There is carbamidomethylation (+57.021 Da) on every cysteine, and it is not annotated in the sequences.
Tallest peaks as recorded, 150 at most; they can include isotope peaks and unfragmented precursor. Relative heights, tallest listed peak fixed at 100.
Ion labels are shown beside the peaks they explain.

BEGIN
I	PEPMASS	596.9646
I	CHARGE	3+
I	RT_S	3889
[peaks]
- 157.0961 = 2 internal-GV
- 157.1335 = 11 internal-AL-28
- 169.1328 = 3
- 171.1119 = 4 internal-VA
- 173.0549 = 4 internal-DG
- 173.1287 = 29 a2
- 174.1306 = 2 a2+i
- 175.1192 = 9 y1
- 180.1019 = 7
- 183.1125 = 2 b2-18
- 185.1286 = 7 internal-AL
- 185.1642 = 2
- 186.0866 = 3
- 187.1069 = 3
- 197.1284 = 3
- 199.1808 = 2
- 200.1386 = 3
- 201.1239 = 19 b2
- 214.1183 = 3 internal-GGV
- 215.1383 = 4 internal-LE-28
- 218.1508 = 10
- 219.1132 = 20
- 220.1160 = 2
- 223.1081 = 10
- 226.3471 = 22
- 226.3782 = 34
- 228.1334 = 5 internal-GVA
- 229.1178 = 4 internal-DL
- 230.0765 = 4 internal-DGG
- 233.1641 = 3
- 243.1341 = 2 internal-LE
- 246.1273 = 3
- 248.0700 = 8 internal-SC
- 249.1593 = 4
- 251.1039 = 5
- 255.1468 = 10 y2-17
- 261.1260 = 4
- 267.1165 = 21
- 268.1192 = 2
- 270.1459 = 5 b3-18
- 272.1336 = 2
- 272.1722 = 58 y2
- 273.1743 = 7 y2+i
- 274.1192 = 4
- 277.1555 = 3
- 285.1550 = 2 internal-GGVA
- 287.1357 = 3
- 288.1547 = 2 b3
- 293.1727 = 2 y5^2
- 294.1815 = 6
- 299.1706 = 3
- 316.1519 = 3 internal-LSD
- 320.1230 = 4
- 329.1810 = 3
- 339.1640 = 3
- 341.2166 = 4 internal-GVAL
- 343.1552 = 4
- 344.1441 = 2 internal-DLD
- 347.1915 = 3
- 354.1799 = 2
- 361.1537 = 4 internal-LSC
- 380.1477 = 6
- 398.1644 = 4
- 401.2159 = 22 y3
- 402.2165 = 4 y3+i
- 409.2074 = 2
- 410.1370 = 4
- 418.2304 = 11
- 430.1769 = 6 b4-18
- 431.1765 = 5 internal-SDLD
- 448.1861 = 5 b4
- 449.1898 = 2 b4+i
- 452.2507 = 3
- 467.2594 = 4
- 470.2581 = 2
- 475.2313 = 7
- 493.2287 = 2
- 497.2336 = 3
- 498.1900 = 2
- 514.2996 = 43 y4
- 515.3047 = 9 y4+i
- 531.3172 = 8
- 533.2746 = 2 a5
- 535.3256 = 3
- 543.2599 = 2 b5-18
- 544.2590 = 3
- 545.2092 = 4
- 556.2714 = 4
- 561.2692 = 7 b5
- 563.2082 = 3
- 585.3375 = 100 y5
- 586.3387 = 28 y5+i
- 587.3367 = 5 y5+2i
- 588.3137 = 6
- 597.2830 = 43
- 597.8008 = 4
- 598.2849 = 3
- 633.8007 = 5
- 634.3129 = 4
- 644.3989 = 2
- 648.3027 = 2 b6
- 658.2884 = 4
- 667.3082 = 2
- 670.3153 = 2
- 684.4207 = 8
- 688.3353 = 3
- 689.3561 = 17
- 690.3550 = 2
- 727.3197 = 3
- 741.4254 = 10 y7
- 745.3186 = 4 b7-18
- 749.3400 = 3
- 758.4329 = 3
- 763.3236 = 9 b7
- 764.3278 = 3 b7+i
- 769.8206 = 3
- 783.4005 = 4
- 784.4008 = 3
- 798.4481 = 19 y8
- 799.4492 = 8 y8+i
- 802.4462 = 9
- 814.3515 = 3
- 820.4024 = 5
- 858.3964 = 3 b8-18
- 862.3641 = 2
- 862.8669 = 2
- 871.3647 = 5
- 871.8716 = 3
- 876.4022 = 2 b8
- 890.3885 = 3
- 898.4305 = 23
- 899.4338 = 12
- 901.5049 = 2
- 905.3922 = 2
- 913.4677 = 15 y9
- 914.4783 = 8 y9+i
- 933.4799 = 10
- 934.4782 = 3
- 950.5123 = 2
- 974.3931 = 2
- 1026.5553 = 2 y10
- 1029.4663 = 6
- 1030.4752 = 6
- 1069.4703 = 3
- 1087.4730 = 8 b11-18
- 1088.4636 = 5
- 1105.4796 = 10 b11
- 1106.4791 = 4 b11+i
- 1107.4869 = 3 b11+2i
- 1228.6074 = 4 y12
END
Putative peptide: SLSCLSDLDGGVALEPR [very strong, 99%]
PTMs: only the fixed ones
Elemental formula: C74H125N21O28S
Calculated monoisotopic mass: 1787.8724 Da
Mass error: -0.2 ppm
From protein: Protein phosphatase 1 regulatory subunit 3D (PPP1R3D, O95685)
Location: 23-39
Organism: Homo sapiens
Neutral mass: 1787.872 Da
Residues whose order the peaks leave open: S1-L2

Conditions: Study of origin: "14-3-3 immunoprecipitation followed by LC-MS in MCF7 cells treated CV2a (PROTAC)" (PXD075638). Species of origin: Homo sapiens. Sample conditions: strain: MCF7; material: cells; extract: pan-14-3-3 immunoprecipitation. enzyme=trypsin. Spectra from Orbitrap Exploris 480, fragmentation method HCD.